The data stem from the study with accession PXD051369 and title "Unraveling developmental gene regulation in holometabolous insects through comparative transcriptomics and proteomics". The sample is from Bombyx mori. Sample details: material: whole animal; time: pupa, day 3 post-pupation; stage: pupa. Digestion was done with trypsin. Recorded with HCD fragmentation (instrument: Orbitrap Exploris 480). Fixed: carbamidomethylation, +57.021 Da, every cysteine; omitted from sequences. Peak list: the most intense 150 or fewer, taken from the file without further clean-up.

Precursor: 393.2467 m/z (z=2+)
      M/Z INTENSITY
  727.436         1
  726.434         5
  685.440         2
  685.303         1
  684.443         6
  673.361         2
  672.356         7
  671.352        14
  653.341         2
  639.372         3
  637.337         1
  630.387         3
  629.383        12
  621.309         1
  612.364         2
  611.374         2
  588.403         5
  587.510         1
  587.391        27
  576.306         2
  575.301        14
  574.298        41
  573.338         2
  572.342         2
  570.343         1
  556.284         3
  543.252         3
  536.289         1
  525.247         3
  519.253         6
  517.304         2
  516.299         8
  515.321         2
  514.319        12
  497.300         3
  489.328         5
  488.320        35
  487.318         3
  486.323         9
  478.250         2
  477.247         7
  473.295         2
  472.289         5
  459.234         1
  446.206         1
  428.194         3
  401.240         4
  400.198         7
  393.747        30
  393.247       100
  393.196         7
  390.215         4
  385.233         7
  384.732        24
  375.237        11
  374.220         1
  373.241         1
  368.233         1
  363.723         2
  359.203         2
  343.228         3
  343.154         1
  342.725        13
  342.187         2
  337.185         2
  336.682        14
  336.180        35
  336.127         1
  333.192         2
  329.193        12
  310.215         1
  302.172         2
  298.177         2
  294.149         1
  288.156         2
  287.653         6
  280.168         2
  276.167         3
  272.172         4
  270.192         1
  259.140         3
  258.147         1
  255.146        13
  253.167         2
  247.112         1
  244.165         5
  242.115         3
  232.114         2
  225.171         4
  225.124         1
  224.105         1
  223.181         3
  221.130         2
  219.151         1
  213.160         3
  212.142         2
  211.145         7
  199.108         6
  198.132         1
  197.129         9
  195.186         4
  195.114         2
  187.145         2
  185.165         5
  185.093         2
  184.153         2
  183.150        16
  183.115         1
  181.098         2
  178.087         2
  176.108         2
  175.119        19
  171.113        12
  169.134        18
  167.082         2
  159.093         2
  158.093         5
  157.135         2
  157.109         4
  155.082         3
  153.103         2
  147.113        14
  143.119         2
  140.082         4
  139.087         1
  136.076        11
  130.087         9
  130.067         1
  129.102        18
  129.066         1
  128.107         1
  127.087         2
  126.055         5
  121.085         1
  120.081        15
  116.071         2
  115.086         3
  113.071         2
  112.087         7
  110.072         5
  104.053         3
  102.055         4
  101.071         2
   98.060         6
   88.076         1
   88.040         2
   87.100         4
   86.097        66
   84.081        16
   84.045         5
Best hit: TPVLVTR
Confidence: 0.99
Matched intensity: 41%
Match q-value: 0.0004
From protein: Protein windpipe (A0A8R2GCI9)
Residues whose order the peaks leave open: none
Labelled peaks: 86.10 -> imm(L/I), 87.10 -> imm(L/I) iso1, 112.09 -> imm(R-NH3), 157.11 -> y1-H2O, 158.09 -> y1-NH3, 171.11 -> a2, 175.12 -> y1, 181.10 -> b2-H2O, 199.11 -> b2, 259.14 -> y2-NH3, 276.17 -> y2, 280.17 -> b3-H2O, 298.18 -> b3, 310.22 -> int(PVL), 342.73 -> y6++, 343.23 -> y6++ iso1, 375.24 -> y3, 384.73 -> precursor-NH3++, 385.23 -> precursor-NH3++ iso1, 393.25 -> precursor++, 393.75 -> precursor++ iso1, 488.32 -> y4, 489.33 -> y4 iso1, 587.39 -> y5, 611.37 -> b6, 684.44 -> y6